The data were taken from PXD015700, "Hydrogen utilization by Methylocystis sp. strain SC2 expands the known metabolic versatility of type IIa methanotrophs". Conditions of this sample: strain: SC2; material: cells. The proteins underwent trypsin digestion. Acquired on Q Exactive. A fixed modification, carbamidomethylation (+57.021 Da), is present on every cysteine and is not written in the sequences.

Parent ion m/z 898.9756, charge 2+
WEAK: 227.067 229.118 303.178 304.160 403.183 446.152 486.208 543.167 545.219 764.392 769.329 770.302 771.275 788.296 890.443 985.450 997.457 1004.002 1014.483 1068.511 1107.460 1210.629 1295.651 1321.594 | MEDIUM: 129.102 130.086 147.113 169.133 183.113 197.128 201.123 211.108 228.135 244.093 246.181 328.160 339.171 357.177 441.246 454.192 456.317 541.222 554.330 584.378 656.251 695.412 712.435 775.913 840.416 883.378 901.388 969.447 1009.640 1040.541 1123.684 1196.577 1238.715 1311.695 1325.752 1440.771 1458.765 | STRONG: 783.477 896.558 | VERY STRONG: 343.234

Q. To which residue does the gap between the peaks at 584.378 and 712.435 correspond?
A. With a residue mass of 128.059, glutamine (Q) matches the gap of 128.057.

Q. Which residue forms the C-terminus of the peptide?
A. Lysine, symbol K.

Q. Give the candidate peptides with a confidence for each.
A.
1. EVQDSDNLLAQQIPVK 99%

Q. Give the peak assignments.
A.
147.11 y1
246.18 y2
343.23 y3
456.32 y4
584.38 y5
712.44 y6
783.48 y7
896.56 y8
1009.64 y9
1123.68 y10
1238.72 y11
1325.75 y12
1440.77 y13
229.12 b2
357.18 b3
901.39 b8
1014.48 b9
129.10 y1-H2O
130.09 y1-NH3
695.41 y6-NH3
775.91 y14-H2O++
211.11 b2-H2O
339.17 b3-H2O
454.19 b4-H2O
541.22 b5-H2O
656.25 b6-H2O
770.30 b7-H2O
771.28 b7-NH3
883.38 b8-H2O
997.46 b9-NH3
201.12 a2
169.13 int(PV-CO)
197.13 int(PV)
228.14 int(VQ)
244.09 int(QD)
328.16 int(AQQ)
441.25 int(LAQQ)
446.15 int(QDSD)
Looks chimeric with: VSSEVVGAVTQIDDYSK/2 at m/z 898.95, with b4 403.18, y8 969.45, y11 1196.58, y12 1295.65